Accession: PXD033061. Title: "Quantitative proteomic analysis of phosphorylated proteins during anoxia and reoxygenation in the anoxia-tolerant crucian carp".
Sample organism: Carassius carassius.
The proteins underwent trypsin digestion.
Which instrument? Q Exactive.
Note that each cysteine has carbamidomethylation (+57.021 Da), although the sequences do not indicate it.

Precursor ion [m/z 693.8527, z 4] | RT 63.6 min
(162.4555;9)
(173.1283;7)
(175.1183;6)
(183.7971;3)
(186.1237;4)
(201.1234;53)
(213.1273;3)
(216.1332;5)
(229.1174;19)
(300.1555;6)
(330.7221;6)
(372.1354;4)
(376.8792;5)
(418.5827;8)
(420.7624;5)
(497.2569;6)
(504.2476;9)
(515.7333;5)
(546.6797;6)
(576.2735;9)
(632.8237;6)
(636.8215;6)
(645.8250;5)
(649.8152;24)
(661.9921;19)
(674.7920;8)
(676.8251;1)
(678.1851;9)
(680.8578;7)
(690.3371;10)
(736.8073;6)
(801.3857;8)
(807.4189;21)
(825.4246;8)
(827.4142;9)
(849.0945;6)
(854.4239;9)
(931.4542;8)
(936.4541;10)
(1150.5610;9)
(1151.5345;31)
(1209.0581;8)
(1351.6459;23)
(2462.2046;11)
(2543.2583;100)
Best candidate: DLAAEQNKHITSISIGSAEGFNKADR [fairly high, 90%]
Formula: C117H190N36O42
Calculated monoisotopic mass: 2771.3838 Da
Error: -0.8 ppm
Share of listed intensity explained: 38%
Backbone bonds with an ion: 9 of 25
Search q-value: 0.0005
Fragment assignments: 201.1234 -> a2, 1151.5345 -> y11, 1351.6459 -> y13, 807.4189 -> y7, 229.1174 -> b2, 936.4541 -> y8, 504.2476 -> b9 2+, 576.2735 -> y11 2+, 175.1183 -> y1, 636.8215 -> y24 4+, 632.8237 -> y12 2+, 300.1555 -> b3, 645.8250 -> b12-H2O 2+